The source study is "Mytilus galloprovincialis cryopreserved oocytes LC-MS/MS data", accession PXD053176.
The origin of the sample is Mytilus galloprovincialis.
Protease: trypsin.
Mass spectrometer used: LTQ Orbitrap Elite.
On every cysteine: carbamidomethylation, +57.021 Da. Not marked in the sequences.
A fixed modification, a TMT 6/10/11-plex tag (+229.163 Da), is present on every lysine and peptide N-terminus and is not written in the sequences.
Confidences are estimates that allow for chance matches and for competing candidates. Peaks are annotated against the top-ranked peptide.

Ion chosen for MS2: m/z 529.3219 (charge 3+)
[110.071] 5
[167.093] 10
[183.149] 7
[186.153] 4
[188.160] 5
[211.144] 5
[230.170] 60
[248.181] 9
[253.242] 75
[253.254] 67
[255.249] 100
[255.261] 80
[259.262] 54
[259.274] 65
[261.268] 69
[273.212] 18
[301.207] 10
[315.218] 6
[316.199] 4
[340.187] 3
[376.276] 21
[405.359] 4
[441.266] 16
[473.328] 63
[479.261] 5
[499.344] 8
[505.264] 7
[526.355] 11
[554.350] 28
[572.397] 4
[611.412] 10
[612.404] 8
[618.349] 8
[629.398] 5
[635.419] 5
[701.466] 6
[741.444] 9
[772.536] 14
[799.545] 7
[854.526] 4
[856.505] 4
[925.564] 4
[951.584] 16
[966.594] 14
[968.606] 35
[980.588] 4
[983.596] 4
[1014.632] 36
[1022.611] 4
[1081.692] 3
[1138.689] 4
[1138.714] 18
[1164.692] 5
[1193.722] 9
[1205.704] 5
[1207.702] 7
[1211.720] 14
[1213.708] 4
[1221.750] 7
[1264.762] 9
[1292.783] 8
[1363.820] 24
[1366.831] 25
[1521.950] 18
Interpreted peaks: [(376.28, "y1 +K"), (473.33, "y2 +P"), (315.22, "y3++ +R"), (968.61, "y6 +PLE"), (1081.69, "y7 +L"), (1138.71, "y8 +G"), (301.21, "b1 +A"), (505.26, "b3 +M[Oxidation]G"), (618.35, "b4 +L"), (612.40, "y3-NH3"), (741.44, "y4-NH3"), (854.53, "y5-NH3"), (951.58, "y6-NH3"), (1221.75, "y9-CH4SO"), (441.27, "b3-CH4SO"), (554.35, "b4-CH4SO"), (273.21, "a1"), (230.17, "intact tag")]
Plausible peptides:
#1 AM[Oxidation]GLPLERPK	near certain, 99%
PTMs: oxidation on M2; Molecular formula: C65[13C]8H126N16[15N]2O18S; Theoretical neutral mass: 1584.9427 Da; Precursor error: +0.7 ppm; Backbone bonds with an ion: 7 of 9; Source protein: Citrate synthase (MGAL_10B048303, A0A8B6C153); Protein's organism: Mytilus galloprovincialis